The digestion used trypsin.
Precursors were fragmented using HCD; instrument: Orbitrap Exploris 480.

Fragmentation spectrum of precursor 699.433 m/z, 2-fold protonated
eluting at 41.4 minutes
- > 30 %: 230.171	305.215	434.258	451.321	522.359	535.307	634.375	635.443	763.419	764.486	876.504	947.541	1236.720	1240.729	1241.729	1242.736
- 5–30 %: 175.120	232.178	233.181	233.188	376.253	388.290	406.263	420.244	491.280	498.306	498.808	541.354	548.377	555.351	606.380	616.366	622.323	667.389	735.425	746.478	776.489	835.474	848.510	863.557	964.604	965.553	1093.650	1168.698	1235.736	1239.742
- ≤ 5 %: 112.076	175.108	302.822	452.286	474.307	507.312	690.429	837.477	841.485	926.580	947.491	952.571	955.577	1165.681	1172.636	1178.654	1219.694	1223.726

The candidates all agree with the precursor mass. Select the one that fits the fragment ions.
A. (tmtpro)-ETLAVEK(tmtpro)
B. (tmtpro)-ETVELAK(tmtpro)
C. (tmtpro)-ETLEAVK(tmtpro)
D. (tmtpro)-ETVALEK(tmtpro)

Answer: B
Count the b and y ions that match: 6 for A, 12 for B, 6 for C and 8 for D.

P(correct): 0.99
Ions assigned:
305.215 whole tag
406.263 a1
434.258 b1
451.321 y1
507.312 a2
522.359 y2
535.307 b2
606.380 a3
616.366 b3-H2O
634.375 b3
635.443 y3
690.429 prec-H2O^2
735.425 a4
746.478 y4-H2O
763.419 b4
764.486 y4
848.510 a5
863.557 y5
876.504 b5
947.541 b6
964.604 y6